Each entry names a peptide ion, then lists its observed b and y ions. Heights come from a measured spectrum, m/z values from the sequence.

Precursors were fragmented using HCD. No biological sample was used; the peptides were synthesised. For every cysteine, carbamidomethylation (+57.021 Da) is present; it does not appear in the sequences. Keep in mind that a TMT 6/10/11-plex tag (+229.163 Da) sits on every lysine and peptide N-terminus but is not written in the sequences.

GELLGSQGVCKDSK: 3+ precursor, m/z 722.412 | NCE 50
• 287.192 → 25 <b1>
• 376.276 → 12 <y1>
• 416.234 → 100 <b2>
• 463.308 → 27 <y2>
• 529.318 → 44 <b3>
• 578.335 → 6 <y3>
• 642.402 → 19 <b4>
• 699.424 → 16 <b5>
• 786.456 → 8 <b6>
• 914.514 → 5 <b7>
• 971.536 → 6 <b8>
• 1070.604 → 1 <b9>
• 1095.623 → 2 <y5>

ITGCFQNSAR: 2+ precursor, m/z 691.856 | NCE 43
• 175.119 → 100 <y1>
• 246.156 → 19 <y2>
• 333.188 → 13 <y3>
• 343.254 → 57 <b1>
• 444.302 → 24 <b2>
• 447.231 → 12 <y4>
• 501.323 → 25 <b3>
• 575.290 → 5 <y5>
• 661.354 → 74 <b4>
• 722.358 → 9 <y6>
• 808.422 → 19 <b5>
• 882.389 → 4 <y7>
• 936.481 → 10 <b6>
• 939.410 → 11 <y8>
• 1040.458 → 22 <y9>
• 1208.593 → 5 <b9>

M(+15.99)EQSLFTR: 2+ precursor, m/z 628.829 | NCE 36
• 175.119 → 100 <y1>
• 276.167 → 13 <y2>
• 377.206 → 9 <b1>
• 423.235 → 11 <y3>
• 506.248 → 10 <b2>
• 536.319 → 19 <y4>
• 623.351 → 26 <y5>
• 634.307 → 11 <b3>
• 721.339 → 34 <b4>
• 751.410 → 81 <y6>
• 834.423 → 37 <b5>
• 880.452 → 94 <y7>
• 981.491 → 17 <b6>
• 1082.539 → 9 <b7>

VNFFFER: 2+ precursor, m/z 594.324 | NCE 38
• 175.119 → 100 <y1>
• 304.162 → 5 <y2>
• 329.239 → 25 <b1>
• 443.282 → 28 <b2>
• 451.230 → 5 <y3>
• 590.350 → 47 <b3>
• 598.298 → 7 <y4>
• 737.418 → 42 <b4>
• 745.367 → 7 <y5>
• 859.410 → 26 <y6>
• 884.487 → 13 <b5>
• 1013.529 → 21 <b6>

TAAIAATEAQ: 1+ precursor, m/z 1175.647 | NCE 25
• 218.114 → 1 <y2>
• 331.218 → 7 <b1>
• 402.255 → 14 <b2>
• 448.204 → 2 <y4>
• 473.292 → 35 <b3>
• 519.241 → 1 <y5>
• 586.376 → 79 <b4>
• 590.278 → 2 <y6>
• 657.413 → 72 <b5>
• 703.362 → 2 <y7>
• 728.450 → 74 <b6>
• 774.399 → 1 <y8>
• 829.498 → 50 <b7>
• 845.436 → 2 <y9>
• 958.541 → 82 <b8>
• 1029.578 → 100 <b9>

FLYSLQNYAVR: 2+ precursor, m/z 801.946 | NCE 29
• 175.119 → 93 <y1>
• 274.187 → 5 <y2>
• 345.224 → 8 <y3>
• 377.239 → 100 <b1>
• 490.323 → 73 <b2>
• 508.288 → 9 <y4>
• 622.331 → 8 <y5>
• 653.386 → 46 <b3>
• 740.418 → 26 <b4>
• 750.389 → 15 <y6>
• 853.502 → 18 <b5>
• 863.473 → 14 <y7>
• 950.505 → 38 <y8>
• 981.561 → 16 <b6>
• 1113.569 → 40 <y9>
• 1226.653 → 34 <y10>
• 1258.667 → 10 <b8>
• 1329.704 → 10 <b9>

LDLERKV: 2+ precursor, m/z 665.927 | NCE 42
• 343.254 → 31 <b1>
• 437.290 → 66 <y5(2+)>
• 458.281 → 100 <b2>
• 475.344 → 33 <y2>
• 494.803 → 10 <y6(2+)>
• 571.365 → 18 <b3>
• 607.387 → 11 <b6(2+)>
• 631.445 → 22 <y3>
• 700.408 → 30 <b4>
• 760.488 → 3 <y4>
• 873.572 → 40 <y5>
• 988.599 → 16 <y6>